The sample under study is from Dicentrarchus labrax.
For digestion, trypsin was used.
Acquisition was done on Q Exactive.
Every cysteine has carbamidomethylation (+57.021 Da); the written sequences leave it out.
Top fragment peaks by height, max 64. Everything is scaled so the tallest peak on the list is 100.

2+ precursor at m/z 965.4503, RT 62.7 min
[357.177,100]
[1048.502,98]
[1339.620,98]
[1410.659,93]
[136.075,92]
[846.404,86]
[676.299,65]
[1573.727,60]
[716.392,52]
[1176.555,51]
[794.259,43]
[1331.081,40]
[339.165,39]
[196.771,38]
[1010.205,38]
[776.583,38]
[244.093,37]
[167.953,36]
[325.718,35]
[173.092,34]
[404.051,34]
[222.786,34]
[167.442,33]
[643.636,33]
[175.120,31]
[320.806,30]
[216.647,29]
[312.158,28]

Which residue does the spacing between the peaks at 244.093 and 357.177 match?
Difference 113.084, in line with leucine or isoleucine (L/I) (residue mass 113.084).

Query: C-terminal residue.
Residue: arginine (R).

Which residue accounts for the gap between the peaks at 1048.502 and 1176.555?
Gap 128.053: glutamine (Q), residue mass 128.059.

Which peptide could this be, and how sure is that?
QDIYAYQTTGIGNSNER
Estimated confidence: 0.99

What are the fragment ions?
136.075 is Y immonium; 175.120 is y1; 244.093 is b2; 339.165 is b3-18; 357.177 is b3; 676.299 is y6; 846.404 is y8; 1048.502 is y10; 1176.555 is y11; 1339.620 is y12; 1410.659 is y13; 1573.727 is y14

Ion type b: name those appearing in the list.
b2 and b3.